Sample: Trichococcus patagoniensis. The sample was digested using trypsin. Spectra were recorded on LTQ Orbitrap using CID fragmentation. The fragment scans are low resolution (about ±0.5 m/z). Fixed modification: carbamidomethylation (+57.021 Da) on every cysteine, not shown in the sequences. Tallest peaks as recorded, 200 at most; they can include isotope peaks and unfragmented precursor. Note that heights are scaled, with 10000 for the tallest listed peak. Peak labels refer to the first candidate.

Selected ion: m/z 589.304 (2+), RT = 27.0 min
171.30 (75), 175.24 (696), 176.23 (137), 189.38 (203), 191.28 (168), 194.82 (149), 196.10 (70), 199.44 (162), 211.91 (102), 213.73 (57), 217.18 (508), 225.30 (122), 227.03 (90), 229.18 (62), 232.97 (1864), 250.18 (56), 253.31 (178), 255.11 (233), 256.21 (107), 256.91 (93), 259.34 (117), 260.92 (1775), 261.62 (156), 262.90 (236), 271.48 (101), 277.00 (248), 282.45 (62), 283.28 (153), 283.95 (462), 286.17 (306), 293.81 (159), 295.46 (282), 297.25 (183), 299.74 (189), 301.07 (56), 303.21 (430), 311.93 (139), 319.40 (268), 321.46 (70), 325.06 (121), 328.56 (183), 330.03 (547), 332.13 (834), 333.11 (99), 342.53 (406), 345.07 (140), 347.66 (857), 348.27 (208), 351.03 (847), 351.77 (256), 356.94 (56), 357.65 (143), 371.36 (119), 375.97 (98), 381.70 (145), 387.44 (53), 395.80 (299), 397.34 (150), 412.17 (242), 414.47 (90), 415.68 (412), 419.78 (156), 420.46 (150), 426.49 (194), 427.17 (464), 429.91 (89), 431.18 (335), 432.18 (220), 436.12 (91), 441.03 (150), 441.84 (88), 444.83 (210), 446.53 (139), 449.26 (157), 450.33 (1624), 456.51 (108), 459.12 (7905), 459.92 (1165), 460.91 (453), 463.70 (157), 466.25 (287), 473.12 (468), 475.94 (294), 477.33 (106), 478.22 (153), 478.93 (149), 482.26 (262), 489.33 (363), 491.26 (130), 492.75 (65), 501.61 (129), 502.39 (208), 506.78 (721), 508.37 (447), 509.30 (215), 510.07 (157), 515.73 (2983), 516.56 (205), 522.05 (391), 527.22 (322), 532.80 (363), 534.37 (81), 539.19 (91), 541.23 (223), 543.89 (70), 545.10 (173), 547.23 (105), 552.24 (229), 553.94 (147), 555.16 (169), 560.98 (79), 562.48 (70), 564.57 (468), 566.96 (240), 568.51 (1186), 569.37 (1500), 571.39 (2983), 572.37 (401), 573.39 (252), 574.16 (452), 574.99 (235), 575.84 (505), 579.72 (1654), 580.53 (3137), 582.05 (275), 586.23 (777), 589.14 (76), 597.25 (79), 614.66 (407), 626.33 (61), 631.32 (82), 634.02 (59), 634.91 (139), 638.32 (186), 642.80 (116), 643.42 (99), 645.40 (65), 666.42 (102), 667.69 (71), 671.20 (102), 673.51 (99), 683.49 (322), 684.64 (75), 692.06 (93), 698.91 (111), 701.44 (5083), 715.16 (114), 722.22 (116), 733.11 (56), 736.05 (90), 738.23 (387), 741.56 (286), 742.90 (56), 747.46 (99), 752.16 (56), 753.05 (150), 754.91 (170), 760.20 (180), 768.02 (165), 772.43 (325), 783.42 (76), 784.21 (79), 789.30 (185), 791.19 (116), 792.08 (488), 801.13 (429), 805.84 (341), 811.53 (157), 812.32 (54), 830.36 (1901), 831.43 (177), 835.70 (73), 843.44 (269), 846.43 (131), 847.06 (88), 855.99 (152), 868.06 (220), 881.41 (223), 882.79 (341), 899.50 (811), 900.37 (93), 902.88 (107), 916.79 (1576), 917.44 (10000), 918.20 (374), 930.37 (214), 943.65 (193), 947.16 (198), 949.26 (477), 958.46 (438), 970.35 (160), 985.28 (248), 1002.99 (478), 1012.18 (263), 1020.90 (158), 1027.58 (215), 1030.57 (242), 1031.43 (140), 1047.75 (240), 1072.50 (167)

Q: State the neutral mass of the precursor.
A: Result 1176.593 Da; calc: (m/z − 1.00728) × 2.

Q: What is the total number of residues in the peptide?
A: 9 residues long.

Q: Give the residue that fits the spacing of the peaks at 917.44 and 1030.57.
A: Gap: 113.13 | Match: leucine or isoleucine (L/I) | Residue mass: 113.08

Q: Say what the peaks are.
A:
  232.97 a2
  260.92 b2
  286.17 y2-NH3
  303.21 y2
  348.27 b3
  351.03 y5^2+
  450.33 y7-H2O^2+
  459.12 y7^2+ or b4-H2O
  489.33 y3
  515.73 y8^2+
  569.37 y4-NH3
  574.16 b5-H2O
  580.53 precursor-H2O^2+
  586.23 y4
  701.44 y5
  830.36 y6
  831.43 y6 M+1
  899.50 y7-H2O
  900.37 y7-H2O M+1
  917.44 y7
  1030.57 y8
  1031.43 y8 M+1

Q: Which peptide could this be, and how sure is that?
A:
1) FLSEDPWKR, 99%